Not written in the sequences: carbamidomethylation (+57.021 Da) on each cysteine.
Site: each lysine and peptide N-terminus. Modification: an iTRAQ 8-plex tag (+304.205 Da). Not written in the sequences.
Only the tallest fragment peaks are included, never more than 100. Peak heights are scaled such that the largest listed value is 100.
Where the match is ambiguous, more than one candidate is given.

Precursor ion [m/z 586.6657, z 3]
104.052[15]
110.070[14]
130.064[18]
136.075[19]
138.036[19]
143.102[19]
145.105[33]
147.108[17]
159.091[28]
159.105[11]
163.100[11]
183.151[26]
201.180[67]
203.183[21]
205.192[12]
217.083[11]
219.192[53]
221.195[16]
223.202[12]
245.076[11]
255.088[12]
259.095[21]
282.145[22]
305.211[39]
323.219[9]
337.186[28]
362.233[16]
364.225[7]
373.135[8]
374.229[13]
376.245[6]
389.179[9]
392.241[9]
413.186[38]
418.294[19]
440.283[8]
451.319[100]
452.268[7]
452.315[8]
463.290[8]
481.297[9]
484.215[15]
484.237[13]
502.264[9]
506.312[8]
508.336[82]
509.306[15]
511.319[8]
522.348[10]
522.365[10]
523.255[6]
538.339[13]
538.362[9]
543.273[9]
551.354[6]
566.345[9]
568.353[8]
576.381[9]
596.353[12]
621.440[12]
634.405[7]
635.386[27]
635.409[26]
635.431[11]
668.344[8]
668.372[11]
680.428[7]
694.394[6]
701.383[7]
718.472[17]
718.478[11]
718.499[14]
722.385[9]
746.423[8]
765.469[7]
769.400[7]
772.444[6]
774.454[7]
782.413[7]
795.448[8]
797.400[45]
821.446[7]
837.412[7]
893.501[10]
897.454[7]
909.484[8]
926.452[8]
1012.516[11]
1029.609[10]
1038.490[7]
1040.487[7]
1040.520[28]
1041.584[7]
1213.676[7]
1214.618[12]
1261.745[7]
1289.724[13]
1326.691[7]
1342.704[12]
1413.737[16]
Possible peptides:
#1 GFSWSGNPIGK (almost certain)
Precursor mass error: +1.8 ppm; Bond coverage: 7 of 10
Fragment matches: y1 451.319; y2 508.336; y4 718.478; b1 362.233; b2 509.306; b4 782.413; b6 926.452; b7 1040.520; a7 1012.516; imm W 159.091; cleaved tag 305.211

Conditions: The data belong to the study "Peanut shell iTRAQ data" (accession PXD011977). Sample origin: Arachis hypogaea. Conditions of this sample: run type: fraction series; material: shell; extract: high-pH reversed-phase peptide fraction; itraq channels: mixed treatment conditions. Digestion protease: trypsin. Instrument = TripleTOF 5600.